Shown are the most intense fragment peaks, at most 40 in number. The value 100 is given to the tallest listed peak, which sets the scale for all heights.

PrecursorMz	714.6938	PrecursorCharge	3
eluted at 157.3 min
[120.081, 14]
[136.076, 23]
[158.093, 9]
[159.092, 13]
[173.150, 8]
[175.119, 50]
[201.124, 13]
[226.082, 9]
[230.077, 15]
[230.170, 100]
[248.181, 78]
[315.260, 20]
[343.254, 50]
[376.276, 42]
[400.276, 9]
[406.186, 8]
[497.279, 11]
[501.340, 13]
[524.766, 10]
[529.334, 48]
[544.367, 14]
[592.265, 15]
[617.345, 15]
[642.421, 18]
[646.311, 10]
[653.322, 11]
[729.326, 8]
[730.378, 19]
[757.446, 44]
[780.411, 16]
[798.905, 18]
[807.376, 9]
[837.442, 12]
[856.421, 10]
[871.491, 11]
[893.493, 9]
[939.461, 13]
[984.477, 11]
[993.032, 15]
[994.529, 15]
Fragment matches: 175.12 is y1 +R | 653.32 is y5 | 837.44 is y7 +LA | 497.28 is y8(2+) +R | 807.38 is b5 | 984.48 is b15(2+) | 158.09 is y1-17 | 136.08 is imm(Y) | 230.17 is whole tag
Possible identities:
* [TMT6plex]-ETMQ[Deamidated]SLNDRLASYLDR	60%

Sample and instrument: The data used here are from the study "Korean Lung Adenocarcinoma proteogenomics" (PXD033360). Organism(s): Homo sapiens. Proteolysis was carried out with trypsin. For these measurements the instrument was Q Exactive and fragmentation was done by HCD.